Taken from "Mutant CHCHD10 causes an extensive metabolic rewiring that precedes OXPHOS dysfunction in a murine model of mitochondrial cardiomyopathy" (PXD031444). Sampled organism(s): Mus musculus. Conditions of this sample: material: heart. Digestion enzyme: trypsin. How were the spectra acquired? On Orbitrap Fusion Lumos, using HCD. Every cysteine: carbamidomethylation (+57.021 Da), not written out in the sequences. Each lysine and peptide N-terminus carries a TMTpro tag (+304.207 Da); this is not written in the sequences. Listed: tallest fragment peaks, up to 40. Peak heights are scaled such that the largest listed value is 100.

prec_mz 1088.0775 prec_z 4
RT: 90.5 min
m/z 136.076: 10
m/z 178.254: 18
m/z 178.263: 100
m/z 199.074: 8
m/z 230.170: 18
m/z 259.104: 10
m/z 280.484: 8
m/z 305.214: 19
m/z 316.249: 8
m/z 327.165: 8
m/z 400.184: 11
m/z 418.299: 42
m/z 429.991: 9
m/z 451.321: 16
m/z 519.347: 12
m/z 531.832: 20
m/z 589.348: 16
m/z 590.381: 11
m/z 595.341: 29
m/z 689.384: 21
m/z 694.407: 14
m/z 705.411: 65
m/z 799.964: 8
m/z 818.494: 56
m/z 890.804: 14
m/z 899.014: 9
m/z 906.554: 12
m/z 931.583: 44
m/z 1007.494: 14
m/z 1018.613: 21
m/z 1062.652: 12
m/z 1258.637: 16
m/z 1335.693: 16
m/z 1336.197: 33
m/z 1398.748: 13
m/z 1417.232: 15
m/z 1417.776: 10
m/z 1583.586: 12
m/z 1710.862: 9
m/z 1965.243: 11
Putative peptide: ITADLLSNGIDVYPQKEFDEDAEDRLVNEK
Confidence: 99%
Modifications: only the fixed ones
Share of listed intensity explained: 63%
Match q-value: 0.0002
Source protein: Septin-9 (Septin9, Q80UG5)
Order not shown by the fragments: N8-D11, P14-D21, A22-E23, L26-V27, N28-E29
Ions assigned: 451.321 = y_1 +K, 694.407 = y_3 +NE, 906.554 = y_5 +LV, 1062.652 = y_6 +R, 531.832 = y_6(2+), 589.348 = y_7(2+) +D, 689.384 = y_9(2+) +AE, 1335.693 = y_17(2+), 890.804 = y_17(3+), 1417.232 = y_18(2+) +Y, 418.299 = b_1 +I, 519.347 = b_2 +T, 590.381 = b_3 +A, 705.411 = b_4 +D, 818.494 = b_5 +L, 931.583 = b_6 +L, 1018.613 = b_7 +S, 1417.776 = b_11, 259.104 = int(SNG), 400.184 = int(NGID), 136.076 = immonium Y, 305.214 = tag ion, 1336.197 = y_17(2+) M+1